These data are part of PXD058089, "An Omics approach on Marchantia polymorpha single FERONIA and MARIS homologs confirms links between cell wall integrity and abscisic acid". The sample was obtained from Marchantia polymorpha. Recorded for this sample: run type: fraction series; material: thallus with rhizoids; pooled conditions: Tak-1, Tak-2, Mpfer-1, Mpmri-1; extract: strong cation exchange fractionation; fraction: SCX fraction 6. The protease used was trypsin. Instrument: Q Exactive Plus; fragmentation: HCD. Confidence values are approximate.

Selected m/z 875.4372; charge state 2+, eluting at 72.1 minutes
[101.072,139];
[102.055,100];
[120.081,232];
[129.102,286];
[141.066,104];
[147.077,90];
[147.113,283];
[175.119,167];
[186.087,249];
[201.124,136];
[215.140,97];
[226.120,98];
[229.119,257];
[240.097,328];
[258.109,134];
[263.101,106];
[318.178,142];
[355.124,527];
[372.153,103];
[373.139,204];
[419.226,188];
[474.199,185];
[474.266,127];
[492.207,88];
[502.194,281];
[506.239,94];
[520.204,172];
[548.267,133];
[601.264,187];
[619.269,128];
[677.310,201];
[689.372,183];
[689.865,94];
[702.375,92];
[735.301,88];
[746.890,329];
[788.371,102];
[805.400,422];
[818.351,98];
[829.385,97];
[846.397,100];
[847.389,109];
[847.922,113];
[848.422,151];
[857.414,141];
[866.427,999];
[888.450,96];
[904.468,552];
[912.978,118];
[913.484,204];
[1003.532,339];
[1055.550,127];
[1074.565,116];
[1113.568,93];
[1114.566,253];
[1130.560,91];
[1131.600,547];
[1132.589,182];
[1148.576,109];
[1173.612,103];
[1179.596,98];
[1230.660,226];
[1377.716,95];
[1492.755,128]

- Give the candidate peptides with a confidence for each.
  EQDFVQVVKEETGNK (confidence 0.99)

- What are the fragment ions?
  101.072 → Q immonium
102.055 → a1
120.081 → F immonium
129.102 → y1-H2O
147.113 → y1
240.097 → b2-H2O
258.109 → b2
263.101 → internal-DF
318.178 → y3
355.124 → b3-H2O
373.139 → b3
419.226 → y4
492.207 → a4
502.194 → b4-H2O
520.204 → b4
548.267 → y5
601.264 → b5-H2O
619.269 → b5
677.310 → y6
689.372 → y12^2
746.890 → y13^2
788.371 → y7-NH3
805.400 → y7
829.385 → b7-NH3
846.397 → b7
866.427 → prec-H2O^2
904.468 → y8
1003.532 → y9
1055.550 → b9-H2O
1113.568 → y10-H2O
1114.566 → y10-NH3
1131.600 → y10
1230.660 → y11
1377.716 → y12
1492.755 → y13

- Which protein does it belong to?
  Enoyl reductase (ER) domain-containing protein (AXG93_620s1240, A0A176VRH3), residues 213 to 227.

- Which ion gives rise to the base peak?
  The ion observed at m/z 866.427 is prec-H2O^2. It represents the whole peptide after loss of water.

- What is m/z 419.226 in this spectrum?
  That's y4 at m/z 419.226, in other words the last 4 residues (TGNK), charge 1+.